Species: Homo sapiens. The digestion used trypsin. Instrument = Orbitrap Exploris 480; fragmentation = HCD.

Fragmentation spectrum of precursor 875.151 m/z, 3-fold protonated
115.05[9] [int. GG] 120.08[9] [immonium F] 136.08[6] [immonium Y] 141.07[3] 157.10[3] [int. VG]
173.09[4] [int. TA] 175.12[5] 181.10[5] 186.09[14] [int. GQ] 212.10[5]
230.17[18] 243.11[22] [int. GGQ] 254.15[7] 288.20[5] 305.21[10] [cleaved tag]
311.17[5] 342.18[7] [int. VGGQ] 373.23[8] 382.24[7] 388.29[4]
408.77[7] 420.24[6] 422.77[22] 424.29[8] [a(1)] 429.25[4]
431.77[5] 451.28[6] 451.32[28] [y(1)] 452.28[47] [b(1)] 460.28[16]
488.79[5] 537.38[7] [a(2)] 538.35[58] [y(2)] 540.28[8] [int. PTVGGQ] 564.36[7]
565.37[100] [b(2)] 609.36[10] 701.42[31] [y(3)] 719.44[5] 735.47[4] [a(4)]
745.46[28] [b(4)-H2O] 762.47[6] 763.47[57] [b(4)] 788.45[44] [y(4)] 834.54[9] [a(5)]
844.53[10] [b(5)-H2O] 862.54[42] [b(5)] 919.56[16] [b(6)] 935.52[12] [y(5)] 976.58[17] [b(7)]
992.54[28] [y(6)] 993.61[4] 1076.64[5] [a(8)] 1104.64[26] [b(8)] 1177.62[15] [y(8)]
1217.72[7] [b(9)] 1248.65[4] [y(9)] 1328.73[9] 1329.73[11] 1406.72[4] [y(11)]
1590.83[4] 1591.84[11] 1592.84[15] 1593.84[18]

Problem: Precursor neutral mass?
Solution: First m/z − 1.00728, then × 3: 2622.431 Da.

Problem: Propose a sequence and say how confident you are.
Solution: (tmtpro)-FLPTVGGQLGTAGQGFSYSK(tmtpro) 99%

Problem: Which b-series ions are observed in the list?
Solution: b1, b2, b4, b5, b6, b7, b8 and b9.

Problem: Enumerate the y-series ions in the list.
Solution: y1, y2, y3, y4, y5, y6, y8, y9 and y11.

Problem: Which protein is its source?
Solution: Myozenin-1 (MYOZ1, Q9NP98), residues 90 to 109.